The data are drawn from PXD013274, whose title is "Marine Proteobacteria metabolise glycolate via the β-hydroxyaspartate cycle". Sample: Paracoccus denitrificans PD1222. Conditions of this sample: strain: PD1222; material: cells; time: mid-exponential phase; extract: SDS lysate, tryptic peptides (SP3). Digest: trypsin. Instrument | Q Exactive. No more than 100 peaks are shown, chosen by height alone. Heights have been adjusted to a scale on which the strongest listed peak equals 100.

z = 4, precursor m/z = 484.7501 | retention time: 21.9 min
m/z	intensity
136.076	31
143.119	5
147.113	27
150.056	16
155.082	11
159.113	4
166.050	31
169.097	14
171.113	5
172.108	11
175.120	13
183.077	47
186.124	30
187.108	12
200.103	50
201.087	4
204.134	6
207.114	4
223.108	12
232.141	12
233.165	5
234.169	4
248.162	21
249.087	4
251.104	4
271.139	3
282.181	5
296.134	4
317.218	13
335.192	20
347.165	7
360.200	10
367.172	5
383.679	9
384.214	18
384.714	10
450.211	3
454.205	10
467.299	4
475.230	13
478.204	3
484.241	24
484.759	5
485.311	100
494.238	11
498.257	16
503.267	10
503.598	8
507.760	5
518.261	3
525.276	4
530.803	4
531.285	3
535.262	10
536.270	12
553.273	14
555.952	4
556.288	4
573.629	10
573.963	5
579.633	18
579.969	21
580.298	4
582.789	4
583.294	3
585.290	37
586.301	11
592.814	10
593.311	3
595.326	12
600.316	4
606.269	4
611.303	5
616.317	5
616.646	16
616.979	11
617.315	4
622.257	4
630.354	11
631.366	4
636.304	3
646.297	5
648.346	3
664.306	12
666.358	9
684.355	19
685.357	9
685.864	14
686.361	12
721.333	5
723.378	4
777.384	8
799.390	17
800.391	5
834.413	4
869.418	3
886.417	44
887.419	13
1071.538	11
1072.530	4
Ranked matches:
* AQAGTHSVLGKSDVSYSTK	0.99
PTMs: none
Molecular formula: C82H134N24O30
Precursor error: +0.8 ppm
Bond coverage: 15 of 18
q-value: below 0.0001
Protein match: Large ribosomal subunit protein uL4 (rplD, A1B028)
Location: 43-61
Taxon: Paracoccus denitrificans
Order not fixed by the main ion series: A1-Q2, G4-T5, S7-V8
Fragment assignments: Y immonium 136.076, internal LG-CO 143.119, y1 147.113, internal SV-CO 159.113, internal SV-H2O 169.097, internal LG 171.113, a2 172.108, b2-NH3 183.077, internal GK 186.124, internal SV 187.108, b2 200.103, internal SY-CO 223.108, y2 248.162, internal SY 251.104, b3 271.139, internal GTH 296.134, y3 335.192, internal AGTH 367.172, y4 498.257, y14^3 503.267, y14^3+i 503.598, y9^2 507.760, y10^2 536.270, y16^3 555.952, y16^3+i 556.288, y17^3 579.633, y17^3+i 579.969, y5 585.290, y11^2 592.814, y11^2+i 593.311, y6 684.355, y6+i 685.357, y13^2 685.864, y13^2+i 686.361, y7 799.390, y7+i 800.391, y8 886.417, y8+i 887.419, y10 1071.538